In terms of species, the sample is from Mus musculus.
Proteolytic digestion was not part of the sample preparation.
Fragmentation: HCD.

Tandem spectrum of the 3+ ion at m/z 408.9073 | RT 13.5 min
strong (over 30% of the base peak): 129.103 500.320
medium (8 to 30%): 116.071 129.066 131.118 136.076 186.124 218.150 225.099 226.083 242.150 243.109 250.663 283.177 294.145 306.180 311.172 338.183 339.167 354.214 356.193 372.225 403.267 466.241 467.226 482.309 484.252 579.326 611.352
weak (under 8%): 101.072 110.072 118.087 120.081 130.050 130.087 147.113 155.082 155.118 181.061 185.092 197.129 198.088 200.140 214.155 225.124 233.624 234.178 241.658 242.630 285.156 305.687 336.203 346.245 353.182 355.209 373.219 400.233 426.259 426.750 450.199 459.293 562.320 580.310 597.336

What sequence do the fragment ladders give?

Precursor m/z 408.9073, charge 3+, neutral mass 1223.700 Da.

For the y series, read from the C-terminus and start from water plus a proton (19.018):
y1 147.113: +128.095 = K
y2 218.150: +71.037 = A
y3 346.245: +128.095 = K
y4 403.267: +57.022 = G
y5 500.320: +97.053 = P
From the end of the y ladder to the whole peptide (MH+): 724.39 = an open gap

b ladder, starting at 1.007 for a proton, read from the N-terminus:
b2 243.109: +242.102 = maybe N + Q; order not shown
b3 356.193: +113.084 = L/I
b4 484.252: +128.059 = Q
b5 597.336: +113.084 = L/I

Given the precursor mass, the b ion at 597.336 and the y ion at 500.320 break bonds that are 128.06 apart: Q

That gives <242.102>LQLQPGKAK; these steps do not settle the rest. Leu and Ile weigh the same, so both are written L.

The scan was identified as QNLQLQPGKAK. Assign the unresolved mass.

242.102 Da is QN, whose residues add up to 242.102.
Total: 1223.699 Da calculated, 1223.700 Da from the precursor.

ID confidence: 99%
Marked peaks:
| m/z | ion |
|---|---|
| 101.072 | a1+ |
| 129.103 | y1-H2O+ |
| 130.087 | y1-NH3+ |
| 147.113 | y1+ |
| 155.082 | internal PG |
| 186.124 | internal GK |
| 200.140 | y2-H2O+ |
| 218.150 | y2+ |
| 225.099 | b2-H2O+ |
| 226.083 | b2-NH3+ |
| 242.150 | y5-NH3++ |
| 243.109 | b2+ |
| 250.663 | y5++ |
| 283.177 | internal PGK |
| 306.180 | y6-NH3++ |
| 338.183 | b3-H2O+ |
| 339.167 | b3-NH3+ |
| 346.245 | y3+ |
| 354.214 | internal PGKA |
| 356.193 | b3+ |
| 403.267 | y4+ |
| 426.750 | y8-NH3++ |
| 466.241 | b4-H2O+ |
| 467.226 | b4-NH3+ |
| 484.252 | b4+ |
| 500.320 | y5+ |
| 579.326 | b5-H2O+ |
| 580.310 | b5-NH3+ |
| 597.336 | b5+ |
| 611.352 | y6-NH3+ |